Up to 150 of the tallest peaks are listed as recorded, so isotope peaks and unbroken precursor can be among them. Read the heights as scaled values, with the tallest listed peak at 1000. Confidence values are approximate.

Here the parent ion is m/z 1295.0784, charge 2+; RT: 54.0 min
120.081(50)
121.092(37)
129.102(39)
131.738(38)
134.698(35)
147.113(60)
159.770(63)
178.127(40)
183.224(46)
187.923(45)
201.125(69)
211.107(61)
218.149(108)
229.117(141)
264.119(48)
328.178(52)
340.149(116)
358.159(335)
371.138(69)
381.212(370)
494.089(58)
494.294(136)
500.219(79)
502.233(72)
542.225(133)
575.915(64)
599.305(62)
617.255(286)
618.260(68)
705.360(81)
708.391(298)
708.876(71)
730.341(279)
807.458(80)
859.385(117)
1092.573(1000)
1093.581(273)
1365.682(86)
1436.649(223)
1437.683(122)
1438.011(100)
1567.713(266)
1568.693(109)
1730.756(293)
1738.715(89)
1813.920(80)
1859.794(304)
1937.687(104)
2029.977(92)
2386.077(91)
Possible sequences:
1) EVEMAGIEYMNDDPGMVDVLYAK 99%
PTMs: none
Precursor error: -2.4 ppm
Explained intensity: 73%
Bond coverage: 14 of 22
Protein: Activating signal cointegrator 1 complex subunit 1 (ASCC1, Q8N9N2)
Location: 246-268
Observed mass: 2588.142 Da
What each peak is: 147.113: y1; 218.149: y2; 381.212: y3; 494.294: y4; 708.391: y6; 807.458: y7; 1092.573: y10; 1436.649: y13; 1567.713: y14; 1730.756: y15; 1859.794: y16; 229.117: b2; 358.159: b3; 617.255: b6; 730.341: b7; 859.385: b8; 129.102: y1-H2O; 211.107: b2-H2O; 340.149: b3-H2O; 542.225: b5-H2O; 201.125: a2; 618.260: b6 isotope; 1093.581: y10 isotope

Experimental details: The specimen is from Homo sapiens. The fragments were produced by HCD.